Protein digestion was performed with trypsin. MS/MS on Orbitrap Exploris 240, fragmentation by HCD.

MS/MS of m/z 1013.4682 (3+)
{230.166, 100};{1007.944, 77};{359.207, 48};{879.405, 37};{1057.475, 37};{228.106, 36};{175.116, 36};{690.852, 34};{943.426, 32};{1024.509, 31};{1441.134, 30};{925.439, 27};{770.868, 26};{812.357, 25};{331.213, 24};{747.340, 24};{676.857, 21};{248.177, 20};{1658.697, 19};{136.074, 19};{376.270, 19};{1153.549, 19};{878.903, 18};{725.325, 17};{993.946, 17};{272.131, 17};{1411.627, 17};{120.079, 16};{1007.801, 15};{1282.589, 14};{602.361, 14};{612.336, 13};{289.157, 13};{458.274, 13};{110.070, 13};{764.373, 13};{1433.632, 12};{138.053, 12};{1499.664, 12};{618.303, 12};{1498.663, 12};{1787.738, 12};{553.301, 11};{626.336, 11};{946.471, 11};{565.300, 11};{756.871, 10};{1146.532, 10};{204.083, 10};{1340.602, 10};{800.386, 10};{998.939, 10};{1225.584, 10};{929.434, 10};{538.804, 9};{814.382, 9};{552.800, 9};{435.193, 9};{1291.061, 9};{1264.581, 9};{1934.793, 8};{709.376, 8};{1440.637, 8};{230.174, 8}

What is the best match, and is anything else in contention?
[+229.1629]-EVC[+57.0215]EK[+229.1629]FEC[+57.0215]SEEEVLSC[+57.0215]LYNR
Chance of being right: 99%
Competing matches: none found

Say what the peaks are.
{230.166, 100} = whole tag;{1007.944, 77} = b(12)^2;{359.207, 48} = b(1);{879.405, 37} = b(10)^2 iso1;{1057.475, 37} = b(13)^2;{228.106, 36} = unassigned;{175.116, 36} = y(1);{690.852, 34} = b(7)^2;{943.426, 32} = b(11)^2;{1024.509, 31} = y(8);{1441.134, 30} = unassigned;{925.439, 27} = y(7);{770.868, 26} = b(8)^2;{812.357, 25} = y(6);{331.213, 24} = a(1);{747.340, 24} = b(4);{676.857, 21} = unassigned;{248.177, 20} = unassigned;{1658.697, 19} = y(13);{136.074, 19} = Y immonium;{376.270, 19} = unassigned;{1153.549, 19} = y(9);{878.903, 18} = b(10)^2;{725.325, 17} = y(5);{993.946, 17} = unassigned;{272.131, 17} = y(2)-NH3;{1411.627, 17} = y(11);{120.079, 16} = F immonium;{1007.801, 15} = p-NH3^3;{1282.589, 14} = y(10);{602.361, 14} = unassigned;{612.336, 13} = unassigned;{289.157, 13} = y(2);{458.274, 13} = b(2);{110.070, 13} = unassigned;{764.373, 13} = unassigned;{1433.632, 12} = unassigned;{138.053, 12} = unassigned;{1499.664, 12} = y(12) iso1;{618.303, 12} = b(3);{1498.663, 12} = y(12);{1787.738, 12} = y(14);{553.301, 11} = b(5)^2 iso1;{626.336, 11} = b(6)^2;{946.471, 11} = unassigned;{565.300, 11} = y(4);{756.871, 10} = unassigned;{1146.532, 10} = y(16)^2;{204.083, 10} = unassigned;{1340.602, 10} = y(19)^2;{800.386, 10} = unassigned;{998.939, 10} = b(12)-H2O^2;{1225.584, 10} = unassigned;{929.434, 10} = unassigned;{538.804, 9} = unassigned;{814.382, 9} = b(9)^2;{552.800, 9} = b(5)^2;{435.193, 9} = y(3)-NH3;{1291.061, 9} = y(18)^2;{1264.581, 9} = y(10)-H2O;{1934.793, 8} = y(15);{709.376, 8} = unassigned;{1440.637, 8} = unassigned;{230.174, 8} = unassigned

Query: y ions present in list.
y1, y2, y4, y5, y6, y7, y8, y9, y10, y11, y12, y13, y14, y15, y16, y18 and y19.

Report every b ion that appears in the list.
b1, b2, b3, b4, b5, b6, b7, b8, b9, b10, b11, b12 and b13.